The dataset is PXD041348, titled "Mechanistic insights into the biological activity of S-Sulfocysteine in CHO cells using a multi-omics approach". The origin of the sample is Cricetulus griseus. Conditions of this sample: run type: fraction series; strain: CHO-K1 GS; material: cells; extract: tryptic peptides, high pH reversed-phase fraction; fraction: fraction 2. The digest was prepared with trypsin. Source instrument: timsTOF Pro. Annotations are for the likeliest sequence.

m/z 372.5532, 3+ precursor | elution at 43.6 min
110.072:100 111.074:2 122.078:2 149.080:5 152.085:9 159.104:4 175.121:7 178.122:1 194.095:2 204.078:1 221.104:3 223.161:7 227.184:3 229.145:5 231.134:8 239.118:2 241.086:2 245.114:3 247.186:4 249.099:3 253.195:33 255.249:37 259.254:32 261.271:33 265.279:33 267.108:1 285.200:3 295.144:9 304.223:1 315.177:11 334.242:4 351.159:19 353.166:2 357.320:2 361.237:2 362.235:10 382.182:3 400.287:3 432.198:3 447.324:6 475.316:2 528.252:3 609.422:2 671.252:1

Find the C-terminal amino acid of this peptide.
R, arginine.

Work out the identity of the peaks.
175.12: y1 | 528.25: y4 | 362.24: b1 | 475.32: b2 | 382.18: y3-17 | 334.24: a1 | 447.32: a2 | 110.07: imm H | 111.07: imm H isotope

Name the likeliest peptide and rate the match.
[TMTpro]-GLLEHSR (confidence 0.90)

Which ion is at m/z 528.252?
Ion y4 is the peak at m/z 528.252: the last 4 residues (EHSR), charge 1+.

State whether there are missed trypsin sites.
There are none.

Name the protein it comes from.
Myb-binding protein 1A isoform X3 (Mybbp1a, A0A9J7GDD4), residues 25 to 31.

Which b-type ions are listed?
b1 and b2.